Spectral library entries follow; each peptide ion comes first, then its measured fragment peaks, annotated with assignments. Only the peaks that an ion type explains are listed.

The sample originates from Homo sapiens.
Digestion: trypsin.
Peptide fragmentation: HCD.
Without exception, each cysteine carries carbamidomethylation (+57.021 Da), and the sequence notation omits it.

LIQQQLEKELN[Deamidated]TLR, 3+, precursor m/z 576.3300
175.120	16	y(1)
197.128	3	TL-H2O internal
199.180	90	a(2)
201.123	18	LN[Deamidated]-CO internal
215.139	3	TL internal
227.175	17	b(2)
229.118	9	LN[Deamidated] internal
242.149	6	IQ internal
257.125	11	QQ internal
288.203	6	y(2)
355.235	3	b(3)
389.250	57	y(3)
437.752	10	y(7) 2+
504.278	44	y(4)
558.816	9	y(9) 2+
613.839	7	y(10)-H2O 2+
617.361	27	y(5)
622.842	10	y(10) 2+
677.869	13	y(11)-H2O 2+
678.364	31	y(11)-NH3 2+
686.873	11	y(11) 2+
741.899	46	y(12)-H2O 2+
742.394	100	y(12)-NH3 2+
746.407	16	y(6)
750.904	43	y(12) 2+
807.445	20	y(13) 2+
874.493	17	y(7)
1003.544	21	y(8)
1116.629	12	y(9)
1244.680	8	y(10)
ID confidence: 99%